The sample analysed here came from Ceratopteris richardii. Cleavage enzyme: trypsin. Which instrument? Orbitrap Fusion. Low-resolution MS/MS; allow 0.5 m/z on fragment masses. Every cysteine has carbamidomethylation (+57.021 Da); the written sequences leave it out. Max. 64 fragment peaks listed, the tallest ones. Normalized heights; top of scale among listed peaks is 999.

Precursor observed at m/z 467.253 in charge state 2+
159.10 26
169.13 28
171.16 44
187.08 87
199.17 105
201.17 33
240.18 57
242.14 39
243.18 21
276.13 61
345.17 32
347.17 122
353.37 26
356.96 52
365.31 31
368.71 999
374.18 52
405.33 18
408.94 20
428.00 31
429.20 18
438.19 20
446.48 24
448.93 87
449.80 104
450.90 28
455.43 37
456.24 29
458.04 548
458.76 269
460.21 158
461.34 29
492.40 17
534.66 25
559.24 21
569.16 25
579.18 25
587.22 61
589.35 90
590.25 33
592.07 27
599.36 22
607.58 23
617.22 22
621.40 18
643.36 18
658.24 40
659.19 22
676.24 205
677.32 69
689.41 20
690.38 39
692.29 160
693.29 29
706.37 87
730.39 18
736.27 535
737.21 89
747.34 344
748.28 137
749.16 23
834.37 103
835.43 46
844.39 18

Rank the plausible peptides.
{"VSASEIATR": "99%"}

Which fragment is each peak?
276.13 = y2+; 347.17 = y3+; 460.21 = y4+; 589.35 = y5+; 676.24 = y6+; 747.34 = y7+; 374.18 = y7++; 834.37 = y8+; 187.08 = b2+; 345.17 = b4+; 587.22 = b6+; 658.24 = b7+; 169.13 = b2-H2O+; 569.16 = b6-H2O+; 159.10 = a2+; 559.24 = a6+; 458.04 = precursor-H2O++; 461.34 = y4+ M+1; 590.25 = y5+ M+1; 677.32 = y6+ M+1; 748.28 = y7+ M+1; 835.43 = y8+ M+1

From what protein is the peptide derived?
Peptidase M20 dimerisation domain-containing protein (KP509_33G047900, A0A8T2QQI1), residues 350 to 358.

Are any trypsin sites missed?
The peptide contains none.

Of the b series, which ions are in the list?
b2, b4, b6 and b7.

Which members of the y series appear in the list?
y2, y3, y4, y5, y6, y7 and y8.